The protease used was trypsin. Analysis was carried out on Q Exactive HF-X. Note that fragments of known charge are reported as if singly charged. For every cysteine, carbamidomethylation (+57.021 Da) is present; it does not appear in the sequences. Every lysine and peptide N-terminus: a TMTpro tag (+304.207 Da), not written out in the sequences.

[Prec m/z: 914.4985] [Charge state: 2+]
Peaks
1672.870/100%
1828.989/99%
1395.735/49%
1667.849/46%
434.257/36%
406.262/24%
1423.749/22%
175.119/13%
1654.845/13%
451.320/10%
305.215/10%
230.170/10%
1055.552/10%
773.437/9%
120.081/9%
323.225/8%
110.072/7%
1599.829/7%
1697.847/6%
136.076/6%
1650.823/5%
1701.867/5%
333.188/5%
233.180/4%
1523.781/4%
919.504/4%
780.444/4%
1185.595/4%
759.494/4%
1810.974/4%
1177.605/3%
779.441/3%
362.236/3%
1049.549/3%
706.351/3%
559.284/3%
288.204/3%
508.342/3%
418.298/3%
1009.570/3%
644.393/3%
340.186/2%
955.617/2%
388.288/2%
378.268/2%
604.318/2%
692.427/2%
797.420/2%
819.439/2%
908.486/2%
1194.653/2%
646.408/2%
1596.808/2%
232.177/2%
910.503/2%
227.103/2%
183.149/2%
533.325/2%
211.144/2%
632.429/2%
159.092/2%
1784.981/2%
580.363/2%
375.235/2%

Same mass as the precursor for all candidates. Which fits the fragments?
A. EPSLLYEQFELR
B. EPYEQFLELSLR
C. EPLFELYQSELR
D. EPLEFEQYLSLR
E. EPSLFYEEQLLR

D

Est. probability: 0.99
What each peak is: imm. F 120.081; imm. Y 136.076; y1 175.119; y2 288.204; tag ion 305.215; internal PLE 340.186; y3 375.235; a1 406.262; b1 434.257; b3 644.393; b4 773.437; y6 779.441; y7 908.486; b6 1049.549; y8 1055.552; b7 1177.605